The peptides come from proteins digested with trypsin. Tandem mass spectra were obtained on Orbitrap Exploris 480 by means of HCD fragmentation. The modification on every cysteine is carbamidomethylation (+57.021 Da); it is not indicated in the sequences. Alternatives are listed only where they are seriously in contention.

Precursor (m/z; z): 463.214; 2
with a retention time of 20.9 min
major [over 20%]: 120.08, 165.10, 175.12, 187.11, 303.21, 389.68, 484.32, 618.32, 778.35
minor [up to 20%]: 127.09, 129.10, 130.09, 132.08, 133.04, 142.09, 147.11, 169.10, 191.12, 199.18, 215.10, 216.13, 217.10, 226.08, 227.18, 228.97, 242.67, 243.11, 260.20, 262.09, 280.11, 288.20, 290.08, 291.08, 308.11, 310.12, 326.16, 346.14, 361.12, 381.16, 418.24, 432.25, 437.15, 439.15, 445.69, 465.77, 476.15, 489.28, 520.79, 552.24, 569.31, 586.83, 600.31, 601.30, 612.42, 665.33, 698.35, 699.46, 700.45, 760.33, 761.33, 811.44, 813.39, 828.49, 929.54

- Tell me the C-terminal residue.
  R = arginine.

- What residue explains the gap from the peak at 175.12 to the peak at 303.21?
  Delta = 128.09; match: lysine (K) (residue mass 128.09).

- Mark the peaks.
  120.08 [immonium F], 133.04 [immonium C(cam)], 175.12 [y1], 262.09 [int(CE-CO)], 280.11 [a2], 290.08 [int(CE)], 303.21 [y2], 308.11 [b2], 361.12 [int(CEA)], 381.16 [y6-NH3^2+], 389.68 [y6^2+], 418.24 [y3], 437.15 [b3], 476.15 [int(CEAD)], 489.28 [y4], 600.31 [y5-H2O], 618.32 [y5], 761.33 [y6-NH3], 778.35 [y6]

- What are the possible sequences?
  FCEADKR - 99%

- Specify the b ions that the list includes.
  b2 and b3.

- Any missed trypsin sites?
  Uncut after K6; total 1.